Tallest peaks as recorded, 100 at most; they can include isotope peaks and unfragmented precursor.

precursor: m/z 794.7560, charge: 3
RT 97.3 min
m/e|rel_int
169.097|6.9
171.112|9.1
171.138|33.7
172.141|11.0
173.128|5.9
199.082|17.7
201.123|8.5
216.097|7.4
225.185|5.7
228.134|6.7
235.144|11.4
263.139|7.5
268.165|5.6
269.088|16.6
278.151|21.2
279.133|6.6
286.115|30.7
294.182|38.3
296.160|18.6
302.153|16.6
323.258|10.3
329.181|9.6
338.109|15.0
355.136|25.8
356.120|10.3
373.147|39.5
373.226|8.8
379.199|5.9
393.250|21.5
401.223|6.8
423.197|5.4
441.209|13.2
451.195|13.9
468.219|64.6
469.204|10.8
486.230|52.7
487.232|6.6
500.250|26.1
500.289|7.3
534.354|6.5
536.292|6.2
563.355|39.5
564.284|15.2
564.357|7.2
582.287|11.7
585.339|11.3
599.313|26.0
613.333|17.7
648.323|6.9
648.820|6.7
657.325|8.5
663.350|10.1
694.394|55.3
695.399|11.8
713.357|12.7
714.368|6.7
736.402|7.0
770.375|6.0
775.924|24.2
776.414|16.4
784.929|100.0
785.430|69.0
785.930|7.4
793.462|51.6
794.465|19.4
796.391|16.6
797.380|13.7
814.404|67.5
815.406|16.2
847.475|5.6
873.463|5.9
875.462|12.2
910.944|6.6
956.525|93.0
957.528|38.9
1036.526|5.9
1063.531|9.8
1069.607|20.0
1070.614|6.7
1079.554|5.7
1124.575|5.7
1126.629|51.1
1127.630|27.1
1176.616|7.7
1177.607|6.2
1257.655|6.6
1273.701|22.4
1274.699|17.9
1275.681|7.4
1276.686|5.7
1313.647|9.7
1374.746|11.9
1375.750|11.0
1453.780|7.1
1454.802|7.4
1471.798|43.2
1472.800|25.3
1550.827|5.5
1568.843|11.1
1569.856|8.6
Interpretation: [+57.0215]-NNSLLNTPPTFGIYVMGLVFK, probability 65%
Peak assignments: y(14)++ at 784.929 | y(8) at 956.525 | y(14)++ iso1 at 785.430 | b(7) at 814.404 | b(4)-H2O at 468.219 | y(6) at 694.394 | b(4) at 486.230 | y(10) at 1126.629 | y(13) at 1471.798 | y(5) at 563.355 | b(3) at 373.147 | y(8) iso1 at 957.528 | y(2) at 294.182 | b(2) at 286.115 | y(10) iso1 at 1127.630 | PPTFG internal at 500.250 | b(5) at 599.313 | b(3)-H2O at 355.136 | y(13) iso1 at 1472.800 | y(14)-H2O++ at 775.924 | y(11) at 1273.701 | y(3) at 393.250 | TPP-H2O internal at 278.151 | y(9) at 1069.607 | TPP internal at 296.160 | y(11) iso1 at 1274.699 | PPTFGI internal at 613.333 | MGL internal at 302.153 | b(2)-NH3 at 269.088 | b(7)-H2O at 796.391 | y(14)-NH3++ at 776.414 | b(7) iso1 at 815.406 | b(7)-NH3 at 797.380 | b(6) at 713.357 | y(12) at 1374.746 | y(6) iso1 at 695.399 | b(5)-NH3 at 582.287 | YV-CO internal at 235.144 | y(14) at 1568.843 | y(12) iso1 at 1375.750 | b(4)-NH3 at 469.204 | b(3)-NH3 at 356.120 | b(12) at 1313.647 | LNT internal at 329.181 | GI internal at 171.112 | y(14) iso1 at 1569.856 | SL internal at 201.123 | YV internal at 263.139 | NT internal at 216.097 | y(14)++ iso2 at 785.930 | y(5) iso1 at 564.357 | y(13)-H2O at 1453.780 | y(13)++ at 736.402 | VMGL internal at 401.223 | LN internal at 228.134 | y(9) iso1 at 1070.614 | b(4) iso1 at 487.232 | SL-CO internal at 173.128 | y(14)-H2O at 1550.827

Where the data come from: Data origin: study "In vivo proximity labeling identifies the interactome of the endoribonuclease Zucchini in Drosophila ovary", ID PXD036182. In terms of species, the sample is from Drosophila melanogaster. Sample conditions: material: ovary; genotype: transgenic Zucchini-TurboID; treatment: bait: Zucchini-TurboID; extract: streptavidin-enriched biotinylated peptides. The digesting enzyme was trypsin. Fragmentation was carried out by HCD, with Orbitrap Eclipse as the instrument.